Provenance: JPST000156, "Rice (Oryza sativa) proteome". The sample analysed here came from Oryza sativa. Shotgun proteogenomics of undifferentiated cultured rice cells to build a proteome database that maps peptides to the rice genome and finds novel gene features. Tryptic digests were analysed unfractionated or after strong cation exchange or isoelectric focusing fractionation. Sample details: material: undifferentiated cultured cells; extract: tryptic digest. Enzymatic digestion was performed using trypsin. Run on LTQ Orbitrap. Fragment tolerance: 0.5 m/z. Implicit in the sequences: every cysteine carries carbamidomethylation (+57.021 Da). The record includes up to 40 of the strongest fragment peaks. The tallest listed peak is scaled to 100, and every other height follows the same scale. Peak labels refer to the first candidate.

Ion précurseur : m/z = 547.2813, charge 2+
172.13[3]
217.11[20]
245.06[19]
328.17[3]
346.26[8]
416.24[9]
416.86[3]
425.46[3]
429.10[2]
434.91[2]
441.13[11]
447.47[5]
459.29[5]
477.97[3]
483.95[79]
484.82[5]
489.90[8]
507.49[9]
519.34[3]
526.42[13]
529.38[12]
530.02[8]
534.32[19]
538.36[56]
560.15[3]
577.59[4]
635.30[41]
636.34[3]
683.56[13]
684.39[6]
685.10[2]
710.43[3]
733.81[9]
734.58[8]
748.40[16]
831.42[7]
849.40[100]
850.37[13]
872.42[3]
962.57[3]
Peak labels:
  447.47 y4
  534.32 y5
  635.30 y6
  748.40 y7
  849.40 y8
  425.46 y8(2+)
  962.57 y9
  245.06 b2
  346.26 b3
  459.29 b4
  560.15 b5
  429.10 y4-H2O
  831.42 y8-H2O
  416.24 y8-H2O(2+)
  328.17 b3-H2O
  441.13 b4-H2O
  872.42 b8-H2O
  217.11 a2
  538.36 prec-H2O(2+)
  636.34 y6+i
  850.37 y8+i
Peptide call: MITLTSNEGK
Chance of being right: 0.99
Formula: C45H80N12O17S; Theoretical neutral mass: 1092.5485 Da; Intensity explained: 65%; From protein: SKP1-like protein (OJ1339_F05.112, A3BMD3); Position in protein: 24-33